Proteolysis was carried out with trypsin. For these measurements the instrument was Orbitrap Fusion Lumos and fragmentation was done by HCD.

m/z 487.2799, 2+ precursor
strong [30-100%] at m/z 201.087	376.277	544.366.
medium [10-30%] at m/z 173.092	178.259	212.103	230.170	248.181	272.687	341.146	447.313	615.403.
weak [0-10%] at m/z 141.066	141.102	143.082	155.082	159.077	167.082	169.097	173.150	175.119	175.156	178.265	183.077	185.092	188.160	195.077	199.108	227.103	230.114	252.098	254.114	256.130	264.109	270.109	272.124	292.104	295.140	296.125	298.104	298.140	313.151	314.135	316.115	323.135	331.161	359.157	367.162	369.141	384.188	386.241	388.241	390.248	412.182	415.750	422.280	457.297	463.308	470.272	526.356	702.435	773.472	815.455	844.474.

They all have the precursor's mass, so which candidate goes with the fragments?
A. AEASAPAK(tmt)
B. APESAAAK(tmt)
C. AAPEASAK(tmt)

Option A. The number of matched b and y ions is 9 for A, 4 for B and 3 for C.

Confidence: 0.99
Marked peaks:
ion	m/z
int AS-H2O	141.066
int AP-CO	141.102
int AS	159.077
int AP	169.097
a2	173.092
b2-H2O	183.077
b2	201.087
int ASA-H2O	212.103
int ASA	230.114
cleaved tag	230.170
b3-H2O	254.114
int SAP	256.130
b3	272.124
a4	331.161
b4-H2O	341.146
b4	359.157
y1	376.277
b5-H2O	412.182
y2	447.313
y3-H2O	526.356
y3	544.366
y4	615.403
y5	702.435
y6	773.472